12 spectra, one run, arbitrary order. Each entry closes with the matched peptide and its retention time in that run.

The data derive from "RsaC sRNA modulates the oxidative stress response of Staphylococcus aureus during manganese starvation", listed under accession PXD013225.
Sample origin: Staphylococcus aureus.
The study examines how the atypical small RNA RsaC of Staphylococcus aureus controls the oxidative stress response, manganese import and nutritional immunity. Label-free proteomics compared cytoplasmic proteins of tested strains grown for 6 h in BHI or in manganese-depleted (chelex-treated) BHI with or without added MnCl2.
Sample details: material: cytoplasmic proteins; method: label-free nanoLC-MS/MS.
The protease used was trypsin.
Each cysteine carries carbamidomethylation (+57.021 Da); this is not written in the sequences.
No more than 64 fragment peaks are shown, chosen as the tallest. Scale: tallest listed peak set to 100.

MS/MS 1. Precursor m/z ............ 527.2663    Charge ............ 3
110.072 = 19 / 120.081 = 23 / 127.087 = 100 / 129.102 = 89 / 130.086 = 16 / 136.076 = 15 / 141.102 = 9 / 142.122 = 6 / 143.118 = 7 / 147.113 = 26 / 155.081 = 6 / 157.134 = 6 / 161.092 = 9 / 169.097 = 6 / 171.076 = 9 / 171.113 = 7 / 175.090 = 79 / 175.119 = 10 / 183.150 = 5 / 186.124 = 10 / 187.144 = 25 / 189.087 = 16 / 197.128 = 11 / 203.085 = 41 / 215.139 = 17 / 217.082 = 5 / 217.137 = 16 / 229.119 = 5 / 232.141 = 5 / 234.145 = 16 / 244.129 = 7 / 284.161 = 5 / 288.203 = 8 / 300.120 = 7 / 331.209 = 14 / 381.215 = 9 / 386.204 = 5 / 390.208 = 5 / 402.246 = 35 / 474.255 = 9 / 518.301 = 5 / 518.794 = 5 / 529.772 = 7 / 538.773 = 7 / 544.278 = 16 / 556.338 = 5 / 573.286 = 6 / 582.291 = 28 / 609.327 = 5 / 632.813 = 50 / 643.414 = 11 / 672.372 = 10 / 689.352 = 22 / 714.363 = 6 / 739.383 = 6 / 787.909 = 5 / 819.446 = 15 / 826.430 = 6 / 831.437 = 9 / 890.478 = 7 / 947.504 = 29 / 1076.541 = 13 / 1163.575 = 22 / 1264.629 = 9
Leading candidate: AMITSEGAFKYFSK
Est. probability: 99%
Peak labels: y1 (147.113); y2 (234.145); y3 (381.215); y4 (544.278); y5 (672.372); y6 (819.446); y7 (890.478); y8 (947.504); y8²⁺ (474.255); y9 (1076.541); y9²⁺ (538.773); y10 (1163.575); y10²⁺ (582.291); y11 (1264.629); y11²⁺ (632.813); y12²⁺ (689.352); b2 (203.085); y1-H2O (129.102); y1-NH3 (130.086); y9-H2O²⁺ (529.772); y10-H2O²⁺ (573.286); a2 (175.090); internal-TS-CO (161.092); internal-TS-H2O (171.076); internal-IT-CO (187.144); internal-TS (189.087); internal-IT-H2O (197.128); internal-IT (215.139); internal-SE (217.082); imm(F) (120.081); imm(Y) (136.076)
RT: 128.5 min

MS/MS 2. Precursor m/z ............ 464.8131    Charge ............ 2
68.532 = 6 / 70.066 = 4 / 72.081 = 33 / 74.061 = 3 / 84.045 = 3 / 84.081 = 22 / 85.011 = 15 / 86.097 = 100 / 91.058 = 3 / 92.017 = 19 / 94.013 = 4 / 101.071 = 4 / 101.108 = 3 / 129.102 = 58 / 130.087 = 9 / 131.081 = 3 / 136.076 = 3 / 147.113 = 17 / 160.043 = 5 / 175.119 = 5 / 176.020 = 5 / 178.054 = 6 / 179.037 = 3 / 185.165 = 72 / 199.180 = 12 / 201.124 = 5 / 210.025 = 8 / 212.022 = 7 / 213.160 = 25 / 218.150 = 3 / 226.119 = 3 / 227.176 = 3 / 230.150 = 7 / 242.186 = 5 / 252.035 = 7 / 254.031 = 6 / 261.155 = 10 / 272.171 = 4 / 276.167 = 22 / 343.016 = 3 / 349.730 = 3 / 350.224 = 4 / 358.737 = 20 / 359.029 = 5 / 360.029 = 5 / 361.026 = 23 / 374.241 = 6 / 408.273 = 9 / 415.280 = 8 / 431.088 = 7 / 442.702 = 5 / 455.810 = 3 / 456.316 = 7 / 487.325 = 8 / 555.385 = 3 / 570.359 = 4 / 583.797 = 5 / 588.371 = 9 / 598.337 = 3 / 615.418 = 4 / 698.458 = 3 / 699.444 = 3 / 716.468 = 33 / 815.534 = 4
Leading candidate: LVTKLINK
Est. probability: 99%
Peak labels: y1 (147.113); y2 (261.155); y3 (374.241); y4 (487.325); y5 (615.418); y6 (716.468); y6²⁺ (358.737); y7 (815.534); y7²⁺ (408.273); b2 (213.160); b5 (555.385); y1-H2O (129.102); y1-NH3 (130.087); y6-H2O (698.458); y6-NH3 (699.444); y6-H2O²⁺ (349.730); y6-NH3²⁺ (350.224); a2 (185.165); precursor-H2O²⁺ (455.810); internal-LI-CO (199.180); internal-VT (201.124); internal-LI (227.176); internal-TK (230.150); internal-KL (242.186); internal-TKLI (456.316); imm(V) (72.081); imm(T) (74.061); imm(K-NH3) (84.081); imm(L/I) (86.097); imm(K) (101.108)
RT: 62.5 min

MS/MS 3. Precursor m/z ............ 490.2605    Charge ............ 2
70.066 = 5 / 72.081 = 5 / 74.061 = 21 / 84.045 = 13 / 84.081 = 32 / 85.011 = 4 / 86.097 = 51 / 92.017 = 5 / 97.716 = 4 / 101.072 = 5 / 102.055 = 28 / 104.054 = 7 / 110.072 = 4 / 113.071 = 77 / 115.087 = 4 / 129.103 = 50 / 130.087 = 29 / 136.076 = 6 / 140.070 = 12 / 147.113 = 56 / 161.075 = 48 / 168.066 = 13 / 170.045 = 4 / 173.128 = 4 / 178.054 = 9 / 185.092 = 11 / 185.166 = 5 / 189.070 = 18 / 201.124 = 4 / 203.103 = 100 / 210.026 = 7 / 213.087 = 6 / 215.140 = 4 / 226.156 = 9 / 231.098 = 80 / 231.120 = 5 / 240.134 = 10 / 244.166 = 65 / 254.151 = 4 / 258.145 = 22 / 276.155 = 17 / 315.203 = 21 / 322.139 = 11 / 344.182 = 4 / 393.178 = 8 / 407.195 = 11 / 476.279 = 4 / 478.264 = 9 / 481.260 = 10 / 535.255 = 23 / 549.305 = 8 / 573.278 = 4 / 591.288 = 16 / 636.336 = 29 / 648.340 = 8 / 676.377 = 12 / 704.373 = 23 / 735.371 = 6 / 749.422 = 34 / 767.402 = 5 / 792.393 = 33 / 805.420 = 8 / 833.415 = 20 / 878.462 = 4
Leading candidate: TELSAYAPK
Est. probability: 99%
Peak labels: y1 (147.113); y2 (244.166); y3 (315.203); y4 (478.264); y5 (549.305); y6 (636.336); y7 (749.422); y8 (878.462); b2 (231.098); b3 (344.182); y1-H2O (129.103); y1-NH3 (130.087); y2-H2O (226.156); y4-NH3²⁺ (231.120); b2-H2O (213.087); a1 (74.061); a2 (203.103); internal-LS-CO (173.128); internal-LS (201.124); internal-SAY (322.139); internal-SAYA (393.178); imm(P) (70.066); imm(E-H2O) (84.045); imm(K-NH3) (84.081); imm(L/I) (86.097); imm(E) (102.055); imm(Y) (136.076)
Likely interfering peptide: GMGSLGAMEK (2+), giving b2 (189.070); y2 (276.155); y3 (407.195); y5 (535.255); y6 (648.340); y7 (735.371); y8 (792.393)
RT: 67.6 min

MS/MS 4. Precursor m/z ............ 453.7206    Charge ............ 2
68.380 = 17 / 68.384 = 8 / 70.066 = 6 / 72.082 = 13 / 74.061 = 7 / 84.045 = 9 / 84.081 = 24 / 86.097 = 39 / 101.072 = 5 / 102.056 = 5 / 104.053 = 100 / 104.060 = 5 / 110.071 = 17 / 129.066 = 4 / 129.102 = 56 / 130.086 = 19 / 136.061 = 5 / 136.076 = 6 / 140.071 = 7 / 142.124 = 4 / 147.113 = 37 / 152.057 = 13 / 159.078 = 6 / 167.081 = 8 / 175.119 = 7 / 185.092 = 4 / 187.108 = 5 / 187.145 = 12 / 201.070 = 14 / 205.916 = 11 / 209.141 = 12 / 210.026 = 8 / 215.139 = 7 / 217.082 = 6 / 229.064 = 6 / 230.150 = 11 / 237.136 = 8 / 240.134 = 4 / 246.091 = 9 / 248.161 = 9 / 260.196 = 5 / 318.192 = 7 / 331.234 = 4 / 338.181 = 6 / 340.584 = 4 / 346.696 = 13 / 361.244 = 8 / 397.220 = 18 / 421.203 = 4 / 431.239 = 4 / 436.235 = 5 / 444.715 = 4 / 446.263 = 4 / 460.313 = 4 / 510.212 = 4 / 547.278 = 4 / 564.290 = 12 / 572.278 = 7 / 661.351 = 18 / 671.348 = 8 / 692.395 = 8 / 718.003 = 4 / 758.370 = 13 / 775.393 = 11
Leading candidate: MNTNDAIK
Est. probability: 99%
Peak labels: y1 (147.113); y2 (260.196); y3 (331.234); y4 (446.263); y6 (661.351); y7 (775.393); b2 (246.091); y1-H2O (129.102); y1-NH3 (130.086); y7-NH3 (758.370); b2-NH3 (229.064); precursor-H2O²⁺ (444.715); imm(T) (74.061); imm(K-NH3) (84.081); imm(L/I) (86.097); imm(M) (104.053)
RT: 33.1 min

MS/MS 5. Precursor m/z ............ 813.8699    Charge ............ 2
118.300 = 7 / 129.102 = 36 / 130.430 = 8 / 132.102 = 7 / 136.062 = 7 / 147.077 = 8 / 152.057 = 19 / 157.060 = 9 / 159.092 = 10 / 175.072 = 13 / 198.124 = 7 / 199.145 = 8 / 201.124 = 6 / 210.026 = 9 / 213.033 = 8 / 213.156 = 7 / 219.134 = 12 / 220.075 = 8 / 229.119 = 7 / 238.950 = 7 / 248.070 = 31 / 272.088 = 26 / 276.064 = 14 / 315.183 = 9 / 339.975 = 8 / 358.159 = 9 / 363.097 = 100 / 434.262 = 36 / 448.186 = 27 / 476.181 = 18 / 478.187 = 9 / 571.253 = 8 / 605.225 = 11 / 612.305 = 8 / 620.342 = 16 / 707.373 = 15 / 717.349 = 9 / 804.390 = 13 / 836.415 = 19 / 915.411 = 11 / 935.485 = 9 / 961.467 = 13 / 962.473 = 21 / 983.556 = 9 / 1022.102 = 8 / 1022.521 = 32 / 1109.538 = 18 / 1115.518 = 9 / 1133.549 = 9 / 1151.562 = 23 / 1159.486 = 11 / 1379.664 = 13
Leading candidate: SCDIESVESWKSSL
Est. probability: 99%
Peak labels: y1 (132.102); y2 (219.134); y4 (434.262); y5 (620.342); y6 (707.373); y7 (836.415); y8 (935.485); y9 (1022.521); y10 (1151.562); y12 (1379.664); b2 (248.070); b3 (363.097); b4 (476.181); b5 (605.225); y2-H2O (201.124); y10-H2O (1133.549); a2 (220.075); a4 (448.186); internal-SS-CO (147.077); internal-SS-H2O (157.060); internal-SS (175.072); internal-DI (229.119); internal-CD (276.064); internal-WK (315.183); internal-DIE (358.159); imm(W) (159.092)
RT: 123.2 min

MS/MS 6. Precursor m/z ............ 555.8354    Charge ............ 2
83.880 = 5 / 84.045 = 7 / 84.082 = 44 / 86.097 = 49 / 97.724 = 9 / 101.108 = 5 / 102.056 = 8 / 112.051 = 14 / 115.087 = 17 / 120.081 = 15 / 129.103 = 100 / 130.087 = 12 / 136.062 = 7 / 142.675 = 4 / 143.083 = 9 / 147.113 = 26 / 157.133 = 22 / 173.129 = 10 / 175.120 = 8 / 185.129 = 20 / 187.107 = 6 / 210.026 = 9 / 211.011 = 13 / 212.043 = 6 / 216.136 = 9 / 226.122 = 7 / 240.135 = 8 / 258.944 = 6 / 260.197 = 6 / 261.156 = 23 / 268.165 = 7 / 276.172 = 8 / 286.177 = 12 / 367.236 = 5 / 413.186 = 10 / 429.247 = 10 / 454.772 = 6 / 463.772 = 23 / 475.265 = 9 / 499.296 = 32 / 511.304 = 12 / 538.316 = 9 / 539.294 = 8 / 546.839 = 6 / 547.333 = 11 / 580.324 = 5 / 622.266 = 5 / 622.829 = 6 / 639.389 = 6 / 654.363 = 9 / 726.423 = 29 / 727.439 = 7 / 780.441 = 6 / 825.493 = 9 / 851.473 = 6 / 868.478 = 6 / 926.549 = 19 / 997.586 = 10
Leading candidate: IATVSKGGHLK
Est. probability: 99%
Peak labels: y1 (147.113); y2 (260.197); y5 (511.304); y6 (639.389); y7 (726.423); y8 (825.493); y9 (926.549); y9²⁺ (463.772); y10 (997.586); y10²⁺ (499.296); b2 (185.129); b3 (286.177); b9 (851.473); y1-H2O (129.103); y1-NH3 (130.087); y9-H2O²⁺ (454.772); b3-H2O (268.165); b4-H2O (367.236); a2 (157.133); precursor-H2O²⁺ (546.839); precursor-NH3²⁺ (547.333); internal-VS (187.107); internal-SK (216.136); imm(K-NH3) (84.082); imm(L/I) (86.097); imm(K) (101.108)
RT: 49.6 min

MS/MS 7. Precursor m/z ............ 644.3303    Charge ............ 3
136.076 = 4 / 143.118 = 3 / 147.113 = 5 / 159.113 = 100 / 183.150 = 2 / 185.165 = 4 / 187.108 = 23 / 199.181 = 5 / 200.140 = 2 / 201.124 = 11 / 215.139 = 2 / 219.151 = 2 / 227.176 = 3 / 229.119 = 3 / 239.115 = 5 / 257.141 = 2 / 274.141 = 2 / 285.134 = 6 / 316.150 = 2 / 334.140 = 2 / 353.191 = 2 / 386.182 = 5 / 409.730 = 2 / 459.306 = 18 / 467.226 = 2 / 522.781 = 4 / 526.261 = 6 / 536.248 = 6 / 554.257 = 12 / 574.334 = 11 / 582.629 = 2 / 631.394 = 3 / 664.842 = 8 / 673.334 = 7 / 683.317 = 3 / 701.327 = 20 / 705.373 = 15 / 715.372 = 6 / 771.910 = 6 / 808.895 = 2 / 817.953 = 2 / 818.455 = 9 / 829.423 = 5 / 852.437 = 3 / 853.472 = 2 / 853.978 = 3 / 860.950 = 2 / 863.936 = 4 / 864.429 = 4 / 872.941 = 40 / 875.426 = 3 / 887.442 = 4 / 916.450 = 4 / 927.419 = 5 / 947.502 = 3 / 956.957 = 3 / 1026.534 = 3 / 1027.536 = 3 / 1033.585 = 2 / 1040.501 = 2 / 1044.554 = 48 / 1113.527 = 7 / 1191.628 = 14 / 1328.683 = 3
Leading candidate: SVSDLTHFPEIMDGRVK
Est. probability: 99%
Peak labels: y1 (147.113); y4 (459.306); y5 (574.334); y6 (705.373); y6²⁺ (353.191); y7 (818.455); y7²⁺ (409.730); y8 (947.502); y9 (1044.554); y9²⁺ (522.781); y10 (1191.628); y11 (1328.683); y11²⁺ (664.842); y12²⁺ (715.372); y13²⁺ (771.910); y14²⁺ (829.423); y15²⁺ (872.941); b2 (187.108); b3 (274.141); b10 (1113.527); y9-NH3 (1027.536); y15-H2O²⁺ (863.936); y15-NH3²⁺ (864.429); a2 (159.113); internal-DL-CO (201.124); internal-LT (215.139); internal-DL (229.119); internal-TH (239.115); internal-HF-CO (257.141); internal-HF (285.134); internal-SDL (316.150); internal-THF (386.182); internal-DLTH (467.226)
RT: 136.1 min

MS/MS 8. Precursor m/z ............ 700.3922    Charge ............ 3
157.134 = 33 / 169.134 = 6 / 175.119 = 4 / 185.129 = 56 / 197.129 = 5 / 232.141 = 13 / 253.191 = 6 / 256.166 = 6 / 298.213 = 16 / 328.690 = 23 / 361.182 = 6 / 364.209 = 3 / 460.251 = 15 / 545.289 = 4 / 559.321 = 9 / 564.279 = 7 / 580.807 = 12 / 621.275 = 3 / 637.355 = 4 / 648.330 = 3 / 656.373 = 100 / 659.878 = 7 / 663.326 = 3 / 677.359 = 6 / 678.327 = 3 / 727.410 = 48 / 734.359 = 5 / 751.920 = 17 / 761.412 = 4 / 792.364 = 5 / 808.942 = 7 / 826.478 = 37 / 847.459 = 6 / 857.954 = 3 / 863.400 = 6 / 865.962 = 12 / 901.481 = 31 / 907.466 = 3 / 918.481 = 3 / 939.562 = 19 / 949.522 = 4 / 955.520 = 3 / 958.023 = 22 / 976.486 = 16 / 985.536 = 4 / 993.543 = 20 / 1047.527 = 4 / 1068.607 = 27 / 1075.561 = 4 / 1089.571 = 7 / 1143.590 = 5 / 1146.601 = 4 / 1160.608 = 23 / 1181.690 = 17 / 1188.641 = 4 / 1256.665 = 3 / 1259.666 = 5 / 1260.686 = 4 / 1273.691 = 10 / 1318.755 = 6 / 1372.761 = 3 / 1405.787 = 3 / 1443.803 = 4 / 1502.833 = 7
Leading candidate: IALANNPSHLEIVAPVVEGR
Est. probability: 99%
Peak labels: y1 (175.119); y2 (232.141); y3 (361.182); y4 (460.251); y5 (559.321); y6 (656.373); y6²⁺ (328.690); y7 (727.410); y7²⁺ (364.209); y8 (826.478); y9 (939.562); y10 (1068.607); y11 (1181.690); y12 (1318.755); y12²⁺ (659.878); y13 (1405.787); y14 (1502.833); y14²⁺ (751.920); y15²⁺ (808.942); y16²⁺ (865.962); y17²⁺ (901.481); y18²⁺ (958.023); y19²⁺ (993.543); b2 (185.129); b3 (298.213); b9 (918.481); b11 (1160.608); b11²⁺ (580.807); b12 (1273.691); b12²⁺ (637.355); b13 (1372.761); b14 (1443.803); b7-NH3 (677.359); b11-NH3 (1143.590); b12-NH3 (1256.665); a2 (157.134); internal-PV-CO (169.134); internal-PV (197.129); internal-ALA (256.166); internal-PSHLE (564.279)
RT: 120.6 min

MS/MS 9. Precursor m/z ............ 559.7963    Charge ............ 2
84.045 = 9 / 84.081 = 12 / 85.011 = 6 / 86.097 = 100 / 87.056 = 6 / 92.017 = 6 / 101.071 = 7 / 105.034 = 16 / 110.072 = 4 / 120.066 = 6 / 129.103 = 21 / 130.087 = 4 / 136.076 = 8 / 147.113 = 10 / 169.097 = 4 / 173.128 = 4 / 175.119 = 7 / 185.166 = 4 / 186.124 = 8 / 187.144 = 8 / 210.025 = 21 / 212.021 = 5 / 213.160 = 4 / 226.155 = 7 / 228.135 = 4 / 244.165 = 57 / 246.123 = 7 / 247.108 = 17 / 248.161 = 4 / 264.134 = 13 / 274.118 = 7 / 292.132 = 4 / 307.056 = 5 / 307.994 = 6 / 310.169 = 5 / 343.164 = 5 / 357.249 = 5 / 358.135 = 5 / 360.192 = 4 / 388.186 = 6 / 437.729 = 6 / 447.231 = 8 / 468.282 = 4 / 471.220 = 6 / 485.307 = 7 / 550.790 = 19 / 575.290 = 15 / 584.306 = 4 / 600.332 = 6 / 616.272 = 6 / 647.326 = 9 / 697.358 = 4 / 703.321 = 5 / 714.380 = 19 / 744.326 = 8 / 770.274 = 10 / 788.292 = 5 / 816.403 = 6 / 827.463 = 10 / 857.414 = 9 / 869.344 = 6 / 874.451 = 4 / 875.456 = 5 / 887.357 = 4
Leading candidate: QYLNDQLPK
Est. probability: 99%
Peak labels: y1 (147.113); y2 (244.165); y3 (357.249); y4 (485.307); y5 (600.332); y6 (714.380); y7 (827.463); b2 (292.132); y1-H2O (129.103); y1-NH3 (130.087); y2-H2O (226.155); y4-NH3 (468.282); y6-NH3 (697.358); b2-H2O (274.118); b3-NH3 (388.186); b5-H2O (616.272); b6-H2O (744.326); b7-H2O (857.414); a1 (101.071); a2 (264.134); precursor-H2O²⁺ (550.790); internal-LN (228.135); internal-LND (343.164); internal-NDQ (358.135); internal-LNDQ (471.220); imm(Q-NH3) (84.045); imm(K-NH3) (84.081); imm(L/I) (86.097); imm(N) (87.056); imm(Y) (136.076)
RT: 75.1 min

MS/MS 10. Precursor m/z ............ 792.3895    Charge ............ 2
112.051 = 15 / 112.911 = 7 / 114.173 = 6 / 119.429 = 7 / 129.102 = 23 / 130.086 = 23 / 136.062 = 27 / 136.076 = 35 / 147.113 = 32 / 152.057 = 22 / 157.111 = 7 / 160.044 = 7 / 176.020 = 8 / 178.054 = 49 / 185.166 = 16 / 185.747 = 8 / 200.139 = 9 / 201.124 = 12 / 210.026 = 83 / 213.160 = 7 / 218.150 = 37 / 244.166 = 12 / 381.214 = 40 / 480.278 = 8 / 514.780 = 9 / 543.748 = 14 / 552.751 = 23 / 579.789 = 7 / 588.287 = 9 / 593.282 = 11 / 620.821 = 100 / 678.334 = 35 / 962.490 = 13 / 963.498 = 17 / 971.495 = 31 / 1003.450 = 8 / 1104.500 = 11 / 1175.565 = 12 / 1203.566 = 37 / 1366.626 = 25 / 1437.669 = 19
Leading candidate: LDDPDRYQTVYAK
Est. probability: 99%
Peak labels: y1 (147.113); y2 (218.150); y3 (381.214); y4 (480.278); y8²⁺ (514.780); y10²⁺ (620.821); y11²⁺ (678.334); b8 (1003.450); b9 (1104.500); b9²⁺ (552.751); b10 (1203.566); b11 (1366.626); b12 (1437.669); y1-H2O (129.102); y1-NH3 (130.086); y2-H2O (200.139); b9-H2O²⁺ (543.748); b10-H2O²⁺ (593.282); a2 (201.124); a10 (1175.565); imm(Y) (136.076)
RT: 75.4 min

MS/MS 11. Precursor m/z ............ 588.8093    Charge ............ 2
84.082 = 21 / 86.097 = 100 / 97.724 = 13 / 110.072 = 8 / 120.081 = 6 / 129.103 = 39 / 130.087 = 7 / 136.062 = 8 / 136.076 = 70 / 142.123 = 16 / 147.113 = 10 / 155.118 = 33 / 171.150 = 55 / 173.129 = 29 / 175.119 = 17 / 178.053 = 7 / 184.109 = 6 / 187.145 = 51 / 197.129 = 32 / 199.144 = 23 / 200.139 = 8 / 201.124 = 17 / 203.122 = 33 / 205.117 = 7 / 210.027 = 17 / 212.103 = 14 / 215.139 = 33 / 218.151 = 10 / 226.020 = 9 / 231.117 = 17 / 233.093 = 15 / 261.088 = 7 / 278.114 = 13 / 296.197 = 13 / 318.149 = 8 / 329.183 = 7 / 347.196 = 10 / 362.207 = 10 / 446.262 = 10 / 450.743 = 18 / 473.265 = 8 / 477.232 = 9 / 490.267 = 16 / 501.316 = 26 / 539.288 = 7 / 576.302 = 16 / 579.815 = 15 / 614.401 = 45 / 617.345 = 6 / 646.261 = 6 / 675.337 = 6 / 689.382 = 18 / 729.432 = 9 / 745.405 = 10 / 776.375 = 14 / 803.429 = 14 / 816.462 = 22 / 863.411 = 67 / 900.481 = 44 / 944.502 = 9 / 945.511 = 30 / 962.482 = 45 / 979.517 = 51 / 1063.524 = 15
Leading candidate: ITVSTNDVEAK
Est. probability: 99%
Peak labels: y1 (147.113); y2 (218.151); y3 (347.196); y4 (446.262); y6 (675.337); y7 (776.375); y8 (863.411); y9 (962.482); y10 (1063.524); b2 (215.139); y1-H2O (129.103); y1-NH3 (130.087); y2-H2O (200.139); y2-NH3 (201.124); y3-H2O (329.183); b2-H2O (197.129); b3-H2O (296.197); a2 (187.145); imm(K-NH3) (84.082); imm(L/I) (86.097)
Likely interfering peptide: YNPNIVDGTGK (2+), giving b2 (278.114); y4 (362.207); y5 (477.232); y6 (576.302); y7 (689.382); y8 (803.429); y9 (900.481)
RT: 59.5 min

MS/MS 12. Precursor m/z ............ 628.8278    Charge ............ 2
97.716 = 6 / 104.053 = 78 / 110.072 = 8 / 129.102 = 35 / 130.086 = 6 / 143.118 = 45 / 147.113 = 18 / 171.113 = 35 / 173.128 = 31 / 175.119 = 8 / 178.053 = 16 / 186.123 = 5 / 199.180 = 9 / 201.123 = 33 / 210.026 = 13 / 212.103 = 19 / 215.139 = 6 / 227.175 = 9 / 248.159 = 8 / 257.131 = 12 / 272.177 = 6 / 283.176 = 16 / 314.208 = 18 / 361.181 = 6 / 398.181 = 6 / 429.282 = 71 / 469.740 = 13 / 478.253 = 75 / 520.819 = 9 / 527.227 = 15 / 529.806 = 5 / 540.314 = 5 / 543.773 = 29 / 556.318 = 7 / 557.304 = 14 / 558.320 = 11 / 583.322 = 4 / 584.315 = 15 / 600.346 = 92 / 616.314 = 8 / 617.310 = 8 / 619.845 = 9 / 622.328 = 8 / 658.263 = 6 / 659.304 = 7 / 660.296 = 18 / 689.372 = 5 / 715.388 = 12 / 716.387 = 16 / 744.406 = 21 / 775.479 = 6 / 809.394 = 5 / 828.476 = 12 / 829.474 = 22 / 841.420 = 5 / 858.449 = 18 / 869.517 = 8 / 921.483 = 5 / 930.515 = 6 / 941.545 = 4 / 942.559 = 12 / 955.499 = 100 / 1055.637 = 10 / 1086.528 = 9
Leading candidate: GIMPNWEPGKK
Est. probability: 99%
Peak labels: y1 (147.113); y4 (429.282); y5 (558.320); y6 (744.406); y7 (858.449); y8 (955.499); y8²⁺ (478.253); y9²⁺ (543.773); b2 (171.113); y1-H2O (129.102); y1-NH3 (130.086); y5-H2O (540.314); y7-NH3 (841.420); y8-NH3²⁺ (469.740); a2 (143.118); internal-GK (186.123); internal-PN (212.103); internal-PGK (283.176); internal-PNW (398.181); internal-PNWE (527.227); imm(M) (104.053)
RT: 95.7 min